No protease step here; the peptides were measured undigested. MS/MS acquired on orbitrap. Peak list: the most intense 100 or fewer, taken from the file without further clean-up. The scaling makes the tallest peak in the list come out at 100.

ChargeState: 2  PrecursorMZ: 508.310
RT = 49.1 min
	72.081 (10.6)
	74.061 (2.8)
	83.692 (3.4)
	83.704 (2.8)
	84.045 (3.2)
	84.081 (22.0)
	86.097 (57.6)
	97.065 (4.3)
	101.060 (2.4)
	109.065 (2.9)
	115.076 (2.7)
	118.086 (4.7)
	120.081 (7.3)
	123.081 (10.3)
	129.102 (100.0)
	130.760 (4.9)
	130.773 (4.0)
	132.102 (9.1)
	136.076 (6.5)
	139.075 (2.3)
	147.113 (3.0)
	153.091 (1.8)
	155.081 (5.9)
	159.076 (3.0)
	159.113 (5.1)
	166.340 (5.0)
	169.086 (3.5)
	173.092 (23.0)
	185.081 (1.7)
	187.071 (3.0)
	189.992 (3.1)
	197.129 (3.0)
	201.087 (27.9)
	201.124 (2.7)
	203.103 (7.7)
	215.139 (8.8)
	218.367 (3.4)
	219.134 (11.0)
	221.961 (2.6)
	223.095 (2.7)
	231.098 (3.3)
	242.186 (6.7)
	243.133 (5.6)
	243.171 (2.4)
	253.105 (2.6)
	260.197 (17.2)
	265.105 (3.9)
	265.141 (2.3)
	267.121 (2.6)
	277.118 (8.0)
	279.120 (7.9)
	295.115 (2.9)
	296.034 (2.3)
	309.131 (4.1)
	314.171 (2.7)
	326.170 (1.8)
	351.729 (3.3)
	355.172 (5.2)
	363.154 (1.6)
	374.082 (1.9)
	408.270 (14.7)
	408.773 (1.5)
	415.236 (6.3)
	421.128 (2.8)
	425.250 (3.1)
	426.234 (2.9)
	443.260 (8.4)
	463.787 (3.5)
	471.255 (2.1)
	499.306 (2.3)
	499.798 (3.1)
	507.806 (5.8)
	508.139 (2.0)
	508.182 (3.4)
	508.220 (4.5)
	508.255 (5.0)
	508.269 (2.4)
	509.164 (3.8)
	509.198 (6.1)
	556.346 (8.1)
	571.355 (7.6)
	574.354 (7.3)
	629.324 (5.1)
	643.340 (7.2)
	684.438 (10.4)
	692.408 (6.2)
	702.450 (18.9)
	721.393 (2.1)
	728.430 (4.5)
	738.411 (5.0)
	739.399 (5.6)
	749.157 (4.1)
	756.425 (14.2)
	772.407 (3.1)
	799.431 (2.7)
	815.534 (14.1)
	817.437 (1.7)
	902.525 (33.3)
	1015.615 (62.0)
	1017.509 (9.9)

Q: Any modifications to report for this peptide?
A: The answer is no.

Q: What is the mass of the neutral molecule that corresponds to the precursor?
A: M = (m/z − 1.00728) × 2 = 1014.605 Da.

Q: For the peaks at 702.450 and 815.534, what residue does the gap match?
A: Subtraction gives 113.084, which matches the residue mass of leucine or isoleucine (L/I) (113.084).

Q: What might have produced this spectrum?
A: AEIKNSLKI (probable, 90%); or AEIKTNVLK (outside chance, 5%)
Different peptides fit this precursor.

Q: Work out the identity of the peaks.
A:
- 132.10: y_1 +I
- 260.20: y_2 +K
- 574.35: y_5 +NSL
- 702.45: y_6 +K
- 351.73: y_6^2+
- 815.53: y_7 +I
- 408.27: y_7^2+
- 201.09: b_2 +AE
- 314.17: b_3 +I
- 643.34: b_6 +KNS
- 756.43: b_7 +L
- 242.19: y_2-H2O
- 243.17: y_2-NH3
- 556.35: y_5-H2O
- 684.44: y_6-H2O
- 463.79: y_8-H2O^2+
- 738.41: b_7-H2O
- 739.40: b_7-NH3
- 173.09: a_2
- 728.43: a_7
- 499.31: prec-H2O^2+
- 499.80: prec-NH3^2+
- 1015.62: prec
- 443.26: internal IKNS
- 84.05: immonium E-H2O
- 84.08: immonium K-NH3
- 86.10: immonium L/I
- 408.77: y_7^2+ isotope